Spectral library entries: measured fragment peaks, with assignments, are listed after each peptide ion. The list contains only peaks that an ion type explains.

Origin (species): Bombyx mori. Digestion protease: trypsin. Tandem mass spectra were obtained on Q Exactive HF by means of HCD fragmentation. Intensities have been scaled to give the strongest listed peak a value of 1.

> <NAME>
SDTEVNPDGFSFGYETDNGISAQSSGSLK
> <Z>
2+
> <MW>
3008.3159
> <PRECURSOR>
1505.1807
864.444 1.000 y9
1713.796 0.537 y17
578.316 0.489 y6
433.157 0.420 b4
1182.539 0.418 y23++
1148.593 0.396 y12
1947.896 0.396 y19
415.147 0.393 b4-H2O
1364.669 0.386 y14
1493.713 0.350 y15
777.411 0.318 y8
532.226 0.317 b5
1034.552 0.310 y11
1239.556 0.310 y24++
1496.163 0.295 precursor-H2O++
646.269 0.286 b6
706.374 0.283 y7
1263.621 0.256 y13
491.283 0.252 y5
1062.438 0.249 b10
1860.866 0.214 y18
231.098 0.208 TE internal
2364.071 0.208 y23
404.251 0.199 y4
286.104 0.190 b3-H2O
2151.991 0.185 y21
304.114 0.173 b3
213.088 0.169 PD internal
514.219 0.167 b5-H2O
147.113 0.162 y1
129.102 0.149 y1-H2O
1656.771 0.129 y16
270.109 0.113 PDG internal
689.348 0.107 y7-NH3
330.166 0.107 TEV internal
629.241 0.106 b6-NH3
858.348 0.103 b8
628.258 0.103 b6-H2O
977.531 0.098 y10
260.197 0.098 y2
1296.541 0.093 b12
1476.705 0.090 y15-H2O isotope
203.067 0.089 b2
1475.706 0.085 y15-H2O
1696.774 0.083 y17-NH3
136.076 0.081 Y immonium
504.229 0.080 a5
Chance of being right: 99%

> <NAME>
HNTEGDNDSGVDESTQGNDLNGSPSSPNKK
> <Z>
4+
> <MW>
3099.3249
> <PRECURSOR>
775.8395
988.451 1.000 y19++ isotope
1027.373 0.678 b10
987.956 0.542 y19++
866.416 0.361 y17++ isotope
757.422 0.318 y7
1066.497 0.287 y21++ isotope
883.319 0.285 b8
901.476 0.232 y9
865.921 0.229 y17++
822.900 0.218 y16++ isotope
930.938 0.213 y18++ isotope
129.102 0.208 y1-H2O
654.248 0.200 b6
482.200 0.194 b4
708.347 0.183 y14++ isotope
1009.362 0.174 b10-H2O
505.185 0.172 b10-H2O++
1126.441 0.159 b11
442.163 0.158 b8++
245.077 0.157 DE internal
252.110 0.156 b2
486.304 0.148 y4
822.405 0.146 y16++
930.443 0.143 y18++
1066.001 0.138 y21++
970.350 0.137 b9
979.443 0.135 y19-NH3++
768.290 0.131 b7
771.585 0.131 precursor-NH3++++
707.851 0.126 y14++
563.724 0.107 b11++
1415.686 0.099 y14 isotope
771.836 0.098 precursor-NH3++++ isotope
485.679 0.092 b9++
1015.520 0.088 y10
476.674 0.086 b9-H2O++
763.371 0.083 y15-NH3++
514.189 0.069 b10++
217.083 0.068 ES internal
539.222 0.068 b5
921.931 0.067 y18-NH3++
844.456 0.067 y8
1241.468 0.065 b12
1414.694 0.065 y14
379.215 0.064 y7++
1037.495 0.062 y20++
Chance of being right: 99%

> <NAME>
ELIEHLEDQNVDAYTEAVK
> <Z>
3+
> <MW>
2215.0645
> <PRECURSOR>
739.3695
896.438 1.000 y8
781.411 0.295 y7
215.140 0.250 a2
136.076 0.230 Y immonium
710.375 0.223 y6
611.293 0.200 b10++
1221.578 0.196 b10
846.438 0.168 b7-H2O
547.310 0.164 y5
1107.535 0.163 b9
979.474 0.161 b8
995.509 0.137 y9
147.113 0.129 y1
243.135 0.114 b2
660.827 0.113 b11++
961.465 0.113 b8-H2O
129.103 0.112 y1-H2O
1203.567 0.102 b10-H2O
864.450 0.092 b7
317.219 0.084 y3
1089.525 0.079 b9-H2O
130.087 0.073 y1-NH3
622.322 0.070 b5
735.405 0.069 b6
604.312 0.068 b5-H2O
602.784 0.067 b10-NH3++
244.093 0.064 DQ internal
717.395 0.064 b6-H2O
186.124 0.063 NV-CO internal
302.135 0.062 TEA internal
446.262 0.057 y4
246.182 0.055 y2
380.194 0.055 IEH internal
602.287 0.054 b10-H2O++
733.691 0.047 precursor-NH3+++
878.429 0.045 y8-H2O
987.480 0.045 y17++
651.821 0.043 b11-H2O++
554.272 0.039 b9++
225.124 0.038 b2-H2O
718.842 0.037 b12++ isotope
718.340 0.035 b12++
338.208 0.032 b3-H2O
465.199 0.032 AYTE internal
267.110 0.032 EH internal
214.119 0.031 NV internal
709.828 0.031 b12-NH3++
231.098 0.030 TE internal
Chance of being right: 99%